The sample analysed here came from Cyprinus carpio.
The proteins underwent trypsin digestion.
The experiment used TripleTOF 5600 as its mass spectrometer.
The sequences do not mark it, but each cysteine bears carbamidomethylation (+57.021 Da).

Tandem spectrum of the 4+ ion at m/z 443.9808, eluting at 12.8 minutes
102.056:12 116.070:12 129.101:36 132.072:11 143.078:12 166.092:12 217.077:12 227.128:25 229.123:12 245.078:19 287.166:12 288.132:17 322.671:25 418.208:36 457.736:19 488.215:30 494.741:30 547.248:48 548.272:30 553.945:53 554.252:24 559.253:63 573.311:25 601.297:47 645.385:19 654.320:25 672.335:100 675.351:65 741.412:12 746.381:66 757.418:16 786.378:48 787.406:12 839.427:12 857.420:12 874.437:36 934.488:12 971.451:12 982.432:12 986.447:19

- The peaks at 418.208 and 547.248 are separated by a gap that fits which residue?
  The distance between the peaks is 129.040, which fits the residue mass of glutamate (E), 129.043.

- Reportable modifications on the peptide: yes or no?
  No, there is none to report.

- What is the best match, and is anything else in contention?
  LSRDEALNQAKENER
Match probability: 90%
Other possibilities: none found

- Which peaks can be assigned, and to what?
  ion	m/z
b_6	672.335
y_6	746.381
y_5	675.351
y_14^3	553.945
y_4	547.248
b_5	601.297
y_3	418.208
y_7	874.437
int(SRDE)	488.215
y_8^2	494.741
b_6-18	654.320
int(DE)	245.078
Imm-E	102.056
y_7-17	857.420
y_8-17	971.451

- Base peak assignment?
  At m/z 672.335: b_6, corresponding to the first 6 residues (LSRDEA), charge 1+.

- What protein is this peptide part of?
  Myosin, heavy chain 9a, non-muscle (A0A8C2J0Q7), residues 1651 to 1665 (not unique: other genes encoding it, 53).

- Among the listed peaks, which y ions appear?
  y3, y4, y5, y6, y7, y8 and y14.

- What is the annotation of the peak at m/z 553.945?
  That peak, m/z 553.945, is y_14^3: the last 14 residues (SRDEALNQAKENER), charge 3+.